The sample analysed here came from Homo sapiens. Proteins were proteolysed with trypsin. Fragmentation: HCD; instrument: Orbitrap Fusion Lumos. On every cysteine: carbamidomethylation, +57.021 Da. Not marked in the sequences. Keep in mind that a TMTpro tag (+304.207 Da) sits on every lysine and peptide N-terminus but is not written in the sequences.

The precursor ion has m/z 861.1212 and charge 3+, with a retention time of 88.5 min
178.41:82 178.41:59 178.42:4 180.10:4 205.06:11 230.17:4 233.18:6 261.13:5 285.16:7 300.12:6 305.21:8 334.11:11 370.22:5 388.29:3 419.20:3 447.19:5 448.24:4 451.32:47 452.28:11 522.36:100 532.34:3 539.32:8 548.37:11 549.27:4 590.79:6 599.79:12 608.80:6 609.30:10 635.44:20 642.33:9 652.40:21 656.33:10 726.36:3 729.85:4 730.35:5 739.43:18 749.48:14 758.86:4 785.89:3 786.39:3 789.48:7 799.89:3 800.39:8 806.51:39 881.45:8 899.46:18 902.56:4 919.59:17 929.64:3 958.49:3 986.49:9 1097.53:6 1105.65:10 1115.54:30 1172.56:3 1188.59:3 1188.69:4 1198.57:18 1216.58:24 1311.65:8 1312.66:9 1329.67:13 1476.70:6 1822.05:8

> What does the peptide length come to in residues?
18 residues long.

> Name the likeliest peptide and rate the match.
{"FSLSCSETLM[Oxidation]GELGNIAK": "high, 99%"}

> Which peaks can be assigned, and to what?
205.06 is internal M[Oxidation]G, 261.13 is internal LM[Oxidation], 285.16 is internal LGN, 305.21 is tag ion, 334.11 is internal M[Oxidation]GE, 419.20 is internal TLM[Oxidation]G, 447.19 is internal LM[Oxidation]GE, 451.32 is y1, 452.28 is b1, 522.36 is y2, 539.32 is b2, 635.44 is y3, 652.40 is b3, 739.43 is b4, 749.48 is y4, 789.48 is y5-NH3, 806.51 is y5, 881.45 is b5-H2O, 899.46 is b5, 902.56 is y6-NH3, 919.59 is y6, 958.49 is a6, 986.49 is b6, 1097.53 is b7-H2O, 1105.65 is y8, 1115.54 is b7, 1188.59 is a8, 1188.69 is y9-CH4SO, 1198.57 is b8-H2O, 1216.58 is b8, 1311.65 is b9-H2O, 1312.66 is b9-H2O 13C, 1329.67 is b9, 1476.70 is b10

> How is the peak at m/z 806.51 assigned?
m/z 806.51 is assigned as y5, that is, the last 5 residues (GNIAK), charge 1+.